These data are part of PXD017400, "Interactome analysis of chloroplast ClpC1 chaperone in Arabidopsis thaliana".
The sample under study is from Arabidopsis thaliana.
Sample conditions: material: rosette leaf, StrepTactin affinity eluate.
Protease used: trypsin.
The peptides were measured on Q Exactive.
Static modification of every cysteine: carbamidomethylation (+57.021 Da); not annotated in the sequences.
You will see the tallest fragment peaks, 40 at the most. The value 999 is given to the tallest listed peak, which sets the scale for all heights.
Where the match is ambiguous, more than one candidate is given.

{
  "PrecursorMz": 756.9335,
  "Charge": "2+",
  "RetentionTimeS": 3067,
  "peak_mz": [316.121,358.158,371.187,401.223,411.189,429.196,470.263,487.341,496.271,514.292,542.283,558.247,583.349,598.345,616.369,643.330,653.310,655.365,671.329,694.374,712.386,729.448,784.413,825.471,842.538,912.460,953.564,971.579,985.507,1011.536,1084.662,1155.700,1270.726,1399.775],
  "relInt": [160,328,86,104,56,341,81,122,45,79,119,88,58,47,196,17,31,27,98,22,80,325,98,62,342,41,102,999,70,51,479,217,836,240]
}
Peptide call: IEDAIEILEQVLK (secure)
Calculated monoisotopic mass: 1511.8447 Da | Mass error: +5.1 ppm | Protein match: Protein KINESIN LIGHT CHAIN-RELATED 1 (KLCR1, O81629) | Order not fixed by the main ion series: E9-K13
Explained peaks:
b3	358.158
b4-H2O	411.189
b4	429.196
LEQV internal	470.263
a5	514.292
b5	542.283
y5	616.369
a6	643.330
b6-H2O	653.310
b6	671.329
y6	729.448
b7	784.413
y7	842.538
y8-H2O	953.564
y8	971.579
y9	1084.662
y10	1155.700
y11	1270.726
y12	1399.775